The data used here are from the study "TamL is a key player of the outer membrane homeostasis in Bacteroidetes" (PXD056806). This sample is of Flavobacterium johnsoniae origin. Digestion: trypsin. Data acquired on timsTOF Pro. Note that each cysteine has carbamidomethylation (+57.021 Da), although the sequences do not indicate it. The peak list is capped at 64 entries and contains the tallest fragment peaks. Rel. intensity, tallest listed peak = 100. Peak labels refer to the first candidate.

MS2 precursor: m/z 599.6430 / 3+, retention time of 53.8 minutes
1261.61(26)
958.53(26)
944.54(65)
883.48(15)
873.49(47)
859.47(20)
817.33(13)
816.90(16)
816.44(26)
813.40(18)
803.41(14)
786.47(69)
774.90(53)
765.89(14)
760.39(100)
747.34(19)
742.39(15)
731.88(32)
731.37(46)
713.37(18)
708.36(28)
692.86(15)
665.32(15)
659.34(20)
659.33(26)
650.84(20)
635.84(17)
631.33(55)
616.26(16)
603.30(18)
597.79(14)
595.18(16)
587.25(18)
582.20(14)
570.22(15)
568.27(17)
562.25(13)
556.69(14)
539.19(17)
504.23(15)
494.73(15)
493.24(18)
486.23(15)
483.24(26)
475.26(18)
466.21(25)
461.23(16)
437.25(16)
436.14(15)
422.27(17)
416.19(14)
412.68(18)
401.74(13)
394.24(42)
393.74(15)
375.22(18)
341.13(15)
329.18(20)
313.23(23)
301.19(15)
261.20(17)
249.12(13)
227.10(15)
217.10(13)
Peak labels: 249.12 -> b2, 375.22 -> y3, 393.74 -> y7^2+, 437.25 -> y8^2+, 635.84 -> y12-17^2+, 765.89 -> y14-18^2+, 774.90 -> y14^2+, 786.47 -> y7, 816.90 -> b15-18^2+, 873.49 -> y8, 944.54 -> y9
Call: TFFNEDVASPSVKVEK
Confidence in the match: fairly confident, 90%
Molecular formula: C81H125N19O27; Monoisotopic mass: 1795.8992 Da; Precursor mass error: +4.4 ppm; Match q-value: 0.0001; Protein: beta-N-acetylhexosaminidase (Fjoh_4808, A5FAG5); Residues: 580-595; Species: Flavobacterium johnsoniae; Measured neutral mass: 1795.907 Da; Order not shown by the fragments: T1-F2, F3-V7, P10-K13, V14-K16